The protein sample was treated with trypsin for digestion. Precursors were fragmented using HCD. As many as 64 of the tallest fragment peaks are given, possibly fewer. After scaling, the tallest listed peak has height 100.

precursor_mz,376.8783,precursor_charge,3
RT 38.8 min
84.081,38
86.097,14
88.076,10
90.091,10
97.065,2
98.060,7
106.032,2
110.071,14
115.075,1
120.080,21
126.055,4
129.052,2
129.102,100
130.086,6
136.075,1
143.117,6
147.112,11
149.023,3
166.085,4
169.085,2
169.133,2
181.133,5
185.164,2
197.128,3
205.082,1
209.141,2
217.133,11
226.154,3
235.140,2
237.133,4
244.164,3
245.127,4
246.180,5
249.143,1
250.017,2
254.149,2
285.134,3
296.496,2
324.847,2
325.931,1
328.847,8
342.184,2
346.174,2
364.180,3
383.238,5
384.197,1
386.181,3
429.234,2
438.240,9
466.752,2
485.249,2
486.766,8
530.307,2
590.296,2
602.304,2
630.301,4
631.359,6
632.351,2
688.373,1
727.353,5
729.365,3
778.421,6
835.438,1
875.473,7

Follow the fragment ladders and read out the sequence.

The precursor appears at m/z 376.8783 with charge 3+; its neutral mass is 1127.613 Da.

For the y series, read from the C-terminus and start from water plus a proton (19.018):
y1 147.112: +128.094 = K
y2 246.180: +99.068 = V
y3 383.238: +137.058 = H
y4 530.307: +147.069 = F
y5 631.359: +101.052 = T
y6 778.421: +147.062 = F
y7 875.473: +97.052 = P
What is left from the last y ion to MH+: 253.15 = tentatively P + R, order unknown

What the steps support is {253.15}PFTFHVK; they leave the rest open.

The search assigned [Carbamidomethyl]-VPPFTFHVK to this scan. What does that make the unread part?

[Carbamidomethyl]-VP weighs 253.143, for the gap of 253.15.
Calculated mass 1127.613 Da; observed 1127.613 Da.

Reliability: probable
Peak assignments: 147.112 -> y1 +K; 246.180 -> y2 +V; 383.238 -> y3 +H; 530.307 -> y4 +F; 631.359 -> y5 +T; 778.421 -> y6 +F; 875.473 -> y7 +P; 438.240 -> y7²⁺; 486.766 -> y8²⁺ +P; 324.847 -> y8³⁺; 254.149 -> b2 +[Carbamidomethyl]-VP; 130.086 -> y1-NH3; 429.234 -> y7-H2O²⁺; 129.102 -> a1; 226.154 -> a2; 217.133 -> PF-CO internal; 237.133 -> HV internal; 245.127 -> PF internal; 285.134 -> FH internal; 346.174 -> PFT internal; 386.181 -> TFH internal; 485.249 -> TFHV internal; 590.296 -> PPFTF internal; 630.301 -> PFTFH internal; 727.353 -> PPFTFH internal; 729.365 -> PFTFHV internal; 84.081 -> Imm-K-NH3; 110.071 -> Imm-H; 120.080 -> Imm-F